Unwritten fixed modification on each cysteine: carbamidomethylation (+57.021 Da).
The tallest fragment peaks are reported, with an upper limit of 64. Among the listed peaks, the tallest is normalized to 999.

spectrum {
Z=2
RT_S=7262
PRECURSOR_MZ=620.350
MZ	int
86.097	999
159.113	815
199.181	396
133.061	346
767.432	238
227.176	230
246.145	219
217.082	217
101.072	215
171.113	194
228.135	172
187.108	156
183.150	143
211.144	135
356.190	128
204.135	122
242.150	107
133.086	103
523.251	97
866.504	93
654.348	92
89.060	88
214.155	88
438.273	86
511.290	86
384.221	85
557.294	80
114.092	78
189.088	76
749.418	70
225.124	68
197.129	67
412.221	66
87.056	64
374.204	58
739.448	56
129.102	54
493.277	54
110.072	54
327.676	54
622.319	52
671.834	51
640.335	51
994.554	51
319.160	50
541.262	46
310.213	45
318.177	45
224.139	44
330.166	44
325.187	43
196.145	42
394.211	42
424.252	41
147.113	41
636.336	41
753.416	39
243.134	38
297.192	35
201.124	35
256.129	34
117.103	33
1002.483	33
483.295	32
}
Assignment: LLESGGPLVQLGG (99%)
Modifications: none
Formula: C55H94N14O18
Calculated monoisotopic mass: 1238.6871 Da
Bonds covered: 7 of 12
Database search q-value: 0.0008
Peptide ends: one end was not made by the enzyme
Order not shown by the fragments: E3-G6
What each peak is: 86.097 = immonium L/I, 199.181 = a2+, 133.061 = y2+, 767.432 = b8+, 227.176 = b2+, 246.145 = y3+, 101.072 = immonium Q, 228.135 = y3-H2O+, 866.504 = b9+, 654.348 = b7+, 438.273 = int. PLVQ, 557.294 = b6+, 749.418 = b8-H2O+, 374.204 = y4+, 994.554 = b10+, 310.213 = int. PLV, 330.166 = int. LES, 325.187 = int. GGPL, 636.336 = b7-H2O+

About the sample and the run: Proteins were cut into peptides with trypsin. Recorded with HCD fragmentation (instrument: Q Exactive HF).